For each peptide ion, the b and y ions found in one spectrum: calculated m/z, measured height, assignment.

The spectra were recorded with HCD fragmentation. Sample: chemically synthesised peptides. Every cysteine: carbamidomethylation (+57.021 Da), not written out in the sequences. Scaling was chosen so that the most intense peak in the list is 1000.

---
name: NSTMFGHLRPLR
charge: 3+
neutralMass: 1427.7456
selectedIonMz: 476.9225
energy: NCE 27
m_z: [175.119, 202.082, 303.130, 327.724, 385.256, 396.254, 424.764, 498.299, 563.819, 614.343, 657.859]
I: [40, 140, 20, 20, 20, 30, 240, 630, 860, 1000, 360]
ion: ["y1", "b2", "b3", "y5++", "y3", "y6++", "y7++", "y8++", "y9++", "y10++", "y11++"]

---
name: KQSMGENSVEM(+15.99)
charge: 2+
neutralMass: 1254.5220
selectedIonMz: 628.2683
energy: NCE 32
m_z: [166.053, 257.161, 295.096, 344.193, 394.164, 431.690, 475.233, 481.196, 532.255, 661.297, 775.340, 781.303, 862.372, 961.441, 1090.483]
I: [1000, 48, 458, 36, 60, 96, 72, 36, 24, 120, 120, 24, 265, 398, 253]
ion: ["y1", "b2", "y2", "b3", "y3", "b8++", "b4", "y4", "b5", "b6", "b7", "y7", "b8", "b9", "b10"]

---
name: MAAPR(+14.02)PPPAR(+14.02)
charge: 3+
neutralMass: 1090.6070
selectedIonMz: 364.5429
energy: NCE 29
m_z: [189.135, 203.085, 274.122, 276.169, 357.224, 409.753, 445.272, 454.277, 480.791, 551.330]
I: [170, 90, 10, 70, 20, 240, 500, 40, 1000, 270]
ion: ["y1", "b2", "b3", "y5++", "y3", "y7++", "y8++", "y4", "y9++", "y5"]

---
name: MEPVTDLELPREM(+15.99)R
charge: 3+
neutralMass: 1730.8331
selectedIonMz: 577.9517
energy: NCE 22
m_z: [261.090, 530.284, 587.798, 638.322, 687.856, 736.382, 800.904]
I: [253, 27, 27, 133, 53, 1000, 40]
ion: ["b2", "y8++", "y9++", "y10++", "y11++", "y12++", "y13++"]

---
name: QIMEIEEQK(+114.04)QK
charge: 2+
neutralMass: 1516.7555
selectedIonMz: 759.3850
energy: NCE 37
m_z: [147.113, 242.150, 275.171, 373.190, 502.233, 517.309, 645.368, 774.410, 903.453, 1016.537, 1145.580, 1276.620]
I: [1000, 480, 130, 150, 180, 780, 350, 540, 800, 560, 340, 460]
ion: ["y1", "b2", "y2", "b3", "b4", "y3", "y4", "y5", "y6", "y7", "y8", "y9"]